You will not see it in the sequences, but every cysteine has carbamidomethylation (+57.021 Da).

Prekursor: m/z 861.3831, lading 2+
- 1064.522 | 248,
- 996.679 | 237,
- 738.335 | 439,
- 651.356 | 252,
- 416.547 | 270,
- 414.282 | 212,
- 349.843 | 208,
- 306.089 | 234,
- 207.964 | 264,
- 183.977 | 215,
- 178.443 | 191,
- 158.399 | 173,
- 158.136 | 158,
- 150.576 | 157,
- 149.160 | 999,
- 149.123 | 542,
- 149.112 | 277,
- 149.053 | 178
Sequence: CPPGMDNVLDYGLDR
Posterior probability: 60%
Other possibilities: none
Measured neutral mass: 1720.752 Da
Ion assignments: 738.34 (y6), 1064.52 (y9)

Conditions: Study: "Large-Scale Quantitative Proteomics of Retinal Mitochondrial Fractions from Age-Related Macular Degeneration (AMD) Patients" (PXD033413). The sample was prepared from Homo sapiens. The sample: material: retinal pigment epithelium, organelle-enriched fraction; clinical group: early AMD (Minnesota Grading System stage 2). The proteins had been digested by trypsin. Measurements were performed with Orbitrap Fusion Lumos as the instrument.